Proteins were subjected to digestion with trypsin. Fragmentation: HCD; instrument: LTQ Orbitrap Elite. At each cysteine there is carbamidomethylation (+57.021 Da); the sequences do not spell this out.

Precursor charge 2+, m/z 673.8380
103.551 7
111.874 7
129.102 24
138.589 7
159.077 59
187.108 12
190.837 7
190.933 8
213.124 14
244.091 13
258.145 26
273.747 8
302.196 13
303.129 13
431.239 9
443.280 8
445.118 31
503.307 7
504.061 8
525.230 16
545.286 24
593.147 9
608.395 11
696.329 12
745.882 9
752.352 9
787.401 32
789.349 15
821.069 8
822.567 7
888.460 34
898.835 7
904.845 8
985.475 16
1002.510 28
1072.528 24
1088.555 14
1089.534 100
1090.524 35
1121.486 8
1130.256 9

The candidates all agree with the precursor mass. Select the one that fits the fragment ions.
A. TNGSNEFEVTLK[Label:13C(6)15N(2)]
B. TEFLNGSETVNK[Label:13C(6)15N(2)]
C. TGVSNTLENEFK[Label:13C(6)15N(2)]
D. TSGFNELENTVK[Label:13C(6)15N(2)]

TGVSNTLENEFK[Label:13C(6)15N(2)] (C). Number of matched b and y ions: 0 for A, 0 for B, 9 for C and 0 for D.

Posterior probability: 99%
Annotation:
302.196,y2
431.239,y3
545.286,y4
787.401,y6
888.460,y7
1002.510,y8
1089.534,y9
159.077,b2
258.145,b3
985.475,y8-NH3
187.108,internal-VS
244.091,internal-EN
303.129,internal-SNT
1090.524,y9 isotope